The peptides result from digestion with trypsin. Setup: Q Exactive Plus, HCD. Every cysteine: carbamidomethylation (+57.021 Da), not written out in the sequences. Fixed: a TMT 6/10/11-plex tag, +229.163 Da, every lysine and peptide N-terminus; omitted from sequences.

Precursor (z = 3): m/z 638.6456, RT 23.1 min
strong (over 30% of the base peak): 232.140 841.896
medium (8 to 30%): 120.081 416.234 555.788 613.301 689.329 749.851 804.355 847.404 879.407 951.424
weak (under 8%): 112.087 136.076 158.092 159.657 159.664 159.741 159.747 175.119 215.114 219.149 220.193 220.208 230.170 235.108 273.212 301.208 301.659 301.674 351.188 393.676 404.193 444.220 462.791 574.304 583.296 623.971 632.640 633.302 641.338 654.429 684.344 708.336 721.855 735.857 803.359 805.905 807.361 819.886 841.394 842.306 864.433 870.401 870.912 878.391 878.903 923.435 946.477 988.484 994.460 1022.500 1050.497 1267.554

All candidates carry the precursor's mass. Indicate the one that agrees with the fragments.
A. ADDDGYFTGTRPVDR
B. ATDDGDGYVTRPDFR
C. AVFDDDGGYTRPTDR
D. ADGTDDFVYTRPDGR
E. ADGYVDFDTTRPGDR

Selected: D, ADGTDDFVYTRPDGR.

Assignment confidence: confident
Annotation: 112.087 (Imm-R-NH3), 120.081 (Imm-F), 136.076 (Imm-Y), 158.092 (y1-NH3), 175.119 (y1), 215.114 (y2-NH3), 230.170 (intact tag), 232.140 (y2), 273.212 (a1), 301.208 (b1), 351.188 (y6++), 416.234 (b2), 444.220 (y4), 555.788 (y9++), 574.304 (b4), 583.296 (y5-NH3), 613.301 (y10++), 632.640 (precursor-H2O+++), 684.344 (y6-NH3), 689.329 (b5), 735.857 (b11++), 749.851 (y13++), 804.355 (b6), 807.361 (y14++), 841.896 (b13++), 847.404 (y7-NH3), 864.433 (y7), 870.401 (b14++), 923.435 (a7), 946.477 (y8-NH3), 951.424 (b7), 1022.500 (a8), 1050.497 (b8)